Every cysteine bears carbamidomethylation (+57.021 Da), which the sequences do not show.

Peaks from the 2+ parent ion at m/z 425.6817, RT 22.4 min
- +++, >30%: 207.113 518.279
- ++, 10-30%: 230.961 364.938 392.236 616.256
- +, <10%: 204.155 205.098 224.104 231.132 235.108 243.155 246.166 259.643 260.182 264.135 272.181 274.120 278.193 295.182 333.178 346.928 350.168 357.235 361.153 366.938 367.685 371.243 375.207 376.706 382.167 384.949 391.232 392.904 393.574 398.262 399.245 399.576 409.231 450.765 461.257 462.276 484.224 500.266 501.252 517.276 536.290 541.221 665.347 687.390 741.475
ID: SFGS[Phospho]PNR[Label:13C(6)] (confidence 99%)
Formula: C26[13C]6H50N11O14P
Monoisotopic mass: 849.3478 Da
Mass error: +1.3 ppm
Explained intensity: 70%
From protein: Cyclin-dependent kinase 7 (CDK7, P50613)
Protein positions: 161-167
Protein's organism: Homo sapiens
Explained peaks: y2 295.182 | y3 392.236 | y5 616.256 | y6++ 382.167 | b2 235.108 | y3-NH3 375.207 | y4-H3PO4 461.257 | y4-H2O 541.221 | y4-H3PO4++ 231.132 | y5-H3PO4 518.279 | y5-H3PO4++ 259.643 | y6-H3PO4 665.347 | y6-H3PO4++ 333.178 | b3-H2O 274.120 | b4-H3PO4 361.153 | a2 207.113 | a3 264.135 | FG internal 205.098

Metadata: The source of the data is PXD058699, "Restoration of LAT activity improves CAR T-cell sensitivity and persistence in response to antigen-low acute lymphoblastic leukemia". Material from Homo sapiens was analysed. The sample: strain: Jurkat (CD22BBz CAR clone) co-incubated with NALM6; material: cells; time: 15 min co-incubation; extract: phosphopeptides (TiO2 and Fe-NTA enrichment); fraction: high pH fraction 11. Digestion protease: trypsin. Acquisition details: instrument Q Exactive HF-X, fragmentation HCD.